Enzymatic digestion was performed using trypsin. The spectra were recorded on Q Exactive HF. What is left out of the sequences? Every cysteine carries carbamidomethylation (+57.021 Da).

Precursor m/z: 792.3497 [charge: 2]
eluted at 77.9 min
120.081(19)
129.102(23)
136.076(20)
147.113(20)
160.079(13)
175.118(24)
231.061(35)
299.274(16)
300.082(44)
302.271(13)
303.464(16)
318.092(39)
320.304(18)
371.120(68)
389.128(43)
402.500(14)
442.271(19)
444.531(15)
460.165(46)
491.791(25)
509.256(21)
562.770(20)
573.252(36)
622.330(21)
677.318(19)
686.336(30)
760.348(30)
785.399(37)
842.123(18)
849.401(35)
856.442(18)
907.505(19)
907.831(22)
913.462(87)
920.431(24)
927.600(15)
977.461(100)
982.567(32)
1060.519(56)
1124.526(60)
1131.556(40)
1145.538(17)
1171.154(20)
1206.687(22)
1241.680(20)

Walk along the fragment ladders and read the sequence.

In neutral form, the 2+ precursor at m/z 792.3497 has a mass of 1582.685 Da.

From the C-terminus, the y series, with water plus one proton (19.018) as its origin:
y1 175.118: +156.100 = R
y ion 573.252: +398.134 = a stretch that the mass alone does not identify
y ion 686.336: +113.084 = L/I
y ion 849.401: +163.065 = Y
y ion 920.431: +71.030 = A
y ion 977.461: +57.030 = G
y ion 1124.526: +147.065 = F
Intact peptide (MH+) less the final y ion: 459.17 = a stretch that the mass alone does not identify

The b series goes from the N-terminus, and its starting value is a proton (1.007):
b2 231.061: +230.054 = possibly D + D
b3 318.092: +87.031 = S
b4 389.128: +71.036 = A
b5 460.165: +71.037 = A

The steps fix [gap 230.054]SAAFGAYL[gap 398.134]R, where a mass stands for residues that they leave open. Each L may be isoleucine.

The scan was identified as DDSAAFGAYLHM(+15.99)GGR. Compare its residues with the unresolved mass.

DD accounts for the 230.054 gap (calc. 230.054).
HM(+15.99)GG accounts for the 398.134 gap (calc. 398.137).
Total: 1582.683 Da calculated, 1582.685 Da from the precursor.

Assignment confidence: 99%
Assignments:
y9	977.461
y9-CH4SO	913.462
b4-H2O	371.120
y10	1124.526
b5	460.165
b3-H2O	300.082
b4	389.128
b3	318.092
y7-CH4SO	785.399
y5	573.252
y7	849.401
b2	231.061
p-CH4SO^2+	760.348
y6	686.336
y8	920.431
y1	175.118
y5-CH4SO	509.256
y10^2+	562.770
imm(Y)	136.076
imm(F)	120.081
y13^2+	677.318
y8-CH4SO	856.442